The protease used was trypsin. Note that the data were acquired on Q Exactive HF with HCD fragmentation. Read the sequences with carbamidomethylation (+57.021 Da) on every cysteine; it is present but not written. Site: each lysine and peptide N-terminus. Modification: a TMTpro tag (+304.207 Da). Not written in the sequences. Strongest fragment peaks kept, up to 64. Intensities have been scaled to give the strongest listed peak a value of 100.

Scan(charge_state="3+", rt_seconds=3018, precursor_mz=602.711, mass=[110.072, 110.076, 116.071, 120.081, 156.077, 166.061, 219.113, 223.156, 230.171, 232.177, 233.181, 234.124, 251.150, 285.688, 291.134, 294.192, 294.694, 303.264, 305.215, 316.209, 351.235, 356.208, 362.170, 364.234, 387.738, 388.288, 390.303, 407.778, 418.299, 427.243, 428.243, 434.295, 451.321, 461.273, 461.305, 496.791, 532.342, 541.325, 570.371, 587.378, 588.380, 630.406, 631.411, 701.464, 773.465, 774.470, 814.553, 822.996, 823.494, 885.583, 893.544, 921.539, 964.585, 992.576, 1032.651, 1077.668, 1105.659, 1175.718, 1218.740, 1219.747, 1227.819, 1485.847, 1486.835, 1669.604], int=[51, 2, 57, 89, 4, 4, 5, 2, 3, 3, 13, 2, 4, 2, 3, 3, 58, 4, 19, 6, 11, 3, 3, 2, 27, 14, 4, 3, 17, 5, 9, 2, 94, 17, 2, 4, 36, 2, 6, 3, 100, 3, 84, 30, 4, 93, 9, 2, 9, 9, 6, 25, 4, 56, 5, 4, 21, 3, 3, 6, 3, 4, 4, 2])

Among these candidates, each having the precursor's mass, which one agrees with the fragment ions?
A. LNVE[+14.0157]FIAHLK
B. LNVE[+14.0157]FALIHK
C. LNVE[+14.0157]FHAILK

The answer is B.

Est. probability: 90%
Peak annotations: 451.32 y1, 588.38 y2, 294.69 y2(2+), 701.46 y3, 351.24 y3(2+), 814.55 y4, 407.78 y4(2+), 885.58 y5, 1032.65 y6, 1175.72 y7, 418.30 b1, 532.34 b2, 631.41 b3, 774.47 b4, 921.54 b5, 992.58 b6, 1105.66 b7, 1218.74 b8, 434.30 y1-NH3, 570.37 y2-H2O, 390.30 a1, 893.54 a5, 964.59 a6, 1077.67 a7, 219.11 internal FA, 223.16 internal IH-CO, 251.15 internal IH, 291.13 internal E[+14.0157]F, 362.17 internal E[+14.0157]FA, 364.23 internal LIH, 110.07 immonium H, 120.08 immonium F, 305.22 intact tag